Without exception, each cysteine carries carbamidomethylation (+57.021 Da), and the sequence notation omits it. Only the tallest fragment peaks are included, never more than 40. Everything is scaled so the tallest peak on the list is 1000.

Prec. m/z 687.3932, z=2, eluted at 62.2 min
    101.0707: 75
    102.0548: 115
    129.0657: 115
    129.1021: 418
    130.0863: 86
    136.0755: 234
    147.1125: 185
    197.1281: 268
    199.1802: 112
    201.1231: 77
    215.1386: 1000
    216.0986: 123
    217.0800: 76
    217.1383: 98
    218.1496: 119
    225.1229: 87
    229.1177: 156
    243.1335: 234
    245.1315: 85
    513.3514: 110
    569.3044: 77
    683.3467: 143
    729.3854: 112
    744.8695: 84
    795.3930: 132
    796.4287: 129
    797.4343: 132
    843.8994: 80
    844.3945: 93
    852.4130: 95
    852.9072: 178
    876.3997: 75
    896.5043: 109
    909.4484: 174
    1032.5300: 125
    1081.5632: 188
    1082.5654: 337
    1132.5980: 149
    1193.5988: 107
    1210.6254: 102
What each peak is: 102.0548 -> imm E, 129.1021 -> y1-H2O, 130.0863 -> y1-NH3, 147.1125 -> y1, 513.3514 -> y4, 729.3854 -> b6-NH3, 844.3945 -> b7-NH3, 1132.5980 -> y9, 1210.6254 -> b10-NH3
ID: KIDELFDLRPK (strong, 90%)
PTMs: none; Formula: C63H104N16O18; Intensity explained: 21%; Bonds covered: 3 of 10; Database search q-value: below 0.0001; Protein match: S-adenosylmethionine synthase (metK, A0A139LJ92); Location: 355-365; Organism: Bacteroides intestinalis; Observed mass: 1372.772 Da
Likely co-fragmented peptide: EILDTNYQGEVINHDVAK, 3+, precursor 686.67. Ions: 218.1496 -> y2, 243.1335 -> b2, 569.3044 -> y5, 683.3467 -> y6, 796.4287 -> y7, 1081.5632 -> y10

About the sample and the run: Proteolysis was carried out with trypsin. How were the spectra acquired? On Orbitrap Exploris 480, using HCD.